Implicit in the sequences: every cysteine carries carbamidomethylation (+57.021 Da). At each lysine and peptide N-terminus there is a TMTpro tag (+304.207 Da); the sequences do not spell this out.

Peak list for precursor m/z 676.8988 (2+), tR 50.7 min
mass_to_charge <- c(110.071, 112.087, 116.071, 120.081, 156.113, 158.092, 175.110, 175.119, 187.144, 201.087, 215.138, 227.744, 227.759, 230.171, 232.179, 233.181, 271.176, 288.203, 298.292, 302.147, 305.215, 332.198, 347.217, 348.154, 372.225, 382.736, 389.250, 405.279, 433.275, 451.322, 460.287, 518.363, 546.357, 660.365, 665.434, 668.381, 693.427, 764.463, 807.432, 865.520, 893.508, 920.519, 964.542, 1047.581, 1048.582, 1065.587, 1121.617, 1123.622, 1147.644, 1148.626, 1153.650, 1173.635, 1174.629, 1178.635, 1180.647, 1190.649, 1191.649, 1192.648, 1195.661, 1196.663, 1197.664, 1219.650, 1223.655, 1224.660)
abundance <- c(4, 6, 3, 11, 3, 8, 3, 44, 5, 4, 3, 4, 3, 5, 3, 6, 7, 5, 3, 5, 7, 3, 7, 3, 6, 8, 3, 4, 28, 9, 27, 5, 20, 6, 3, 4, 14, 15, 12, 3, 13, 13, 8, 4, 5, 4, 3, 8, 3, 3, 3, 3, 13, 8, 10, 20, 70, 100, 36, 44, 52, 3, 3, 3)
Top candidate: QIFAEATLR
Estimated probability: 99%
Calculated monoisotopic mass: 1351.7784 Da
Precursor error: +3.4 ppm
Backbone bonds with an ion: 8 of 8
Organism: Homo sapiens
Observed mass: 1351.783 Da
Matched peaks: Imm-R-17 at 112.087 | Imm-F at 120.081 | y1-17 at 158.092 | y1 at 175.119 | y2-17 at 271.176 | y2 at 288.203 | intact tag at 305.215 | internal IFA at 332.198 | internal FAE at 348.154 | y3-17 at 372.225 | y3 at 389.250 | a1 at 405.279 | b1 at 433.275 | y4 at 460.287 | a2 at 518.363 | b2 at 546.357 | y6 at 660.365 | a3 at 665.434 | prec-17^2 at 668.381 | b3 at 693.427 | b4 at 764.463 | y7 at 807.432 | b5 at 893.508 | y8 at 920.519 | b6 at 964.542 | b7-18 at 1047.581 | b7 at 1065.587

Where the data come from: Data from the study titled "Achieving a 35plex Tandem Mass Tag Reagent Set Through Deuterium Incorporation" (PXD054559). Source species: Homo sapiens. Experimental condition: material: cells. The enzyme used for digestion was trypsin. The data were collected using HCD fragmentation.